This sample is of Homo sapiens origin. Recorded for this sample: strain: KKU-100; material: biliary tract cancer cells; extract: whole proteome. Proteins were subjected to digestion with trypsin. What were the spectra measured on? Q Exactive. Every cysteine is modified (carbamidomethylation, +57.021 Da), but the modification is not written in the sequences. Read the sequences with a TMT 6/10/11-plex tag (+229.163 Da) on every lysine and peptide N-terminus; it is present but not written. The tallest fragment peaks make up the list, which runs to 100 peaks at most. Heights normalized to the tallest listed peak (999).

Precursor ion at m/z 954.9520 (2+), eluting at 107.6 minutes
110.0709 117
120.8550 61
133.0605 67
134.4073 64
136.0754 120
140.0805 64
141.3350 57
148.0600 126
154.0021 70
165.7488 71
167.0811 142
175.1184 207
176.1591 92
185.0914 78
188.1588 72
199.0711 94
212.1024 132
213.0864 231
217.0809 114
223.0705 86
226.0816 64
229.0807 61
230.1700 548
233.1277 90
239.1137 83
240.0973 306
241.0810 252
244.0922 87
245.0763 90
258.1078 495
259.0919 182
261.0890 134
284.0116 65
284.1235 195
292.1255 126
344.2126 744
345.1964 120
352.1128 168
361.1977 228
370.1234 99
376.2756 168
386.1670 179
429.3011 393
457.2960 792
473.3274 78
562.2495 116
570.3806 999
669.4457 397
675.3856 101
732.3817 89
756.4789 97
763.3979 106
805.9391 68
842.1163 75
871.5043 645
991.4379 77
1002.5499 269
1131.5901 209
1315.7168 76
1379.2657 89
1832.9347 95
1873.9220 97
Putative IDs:
#1 NILVSDMEMNEQQE (prob. 0.99)
PTMs: only the fixed ones; Mass error: +4.5 ppm; Matched intensity: 56%; Bonds covered: 9 of 13; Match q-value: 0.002; Protein's organism: Homo sapiens
Peaks accounted for: 148.0600 y1, 226.0816 internal NE-H2O, 230.1700 cleaved tag, 244.0922 internal NE, 258.1078 y2-H2O, 259.0919 y2-NH3, 261.0890 internal ME, 344.2126 b1, 386.1670 y3-H2O, 429.3011 a2, 457.2960 b2, 570.3806 b3, 669.4457 b4, 756.4789 b5, 871.5043 b6, 1002.5499 b7, 1131.5901 b8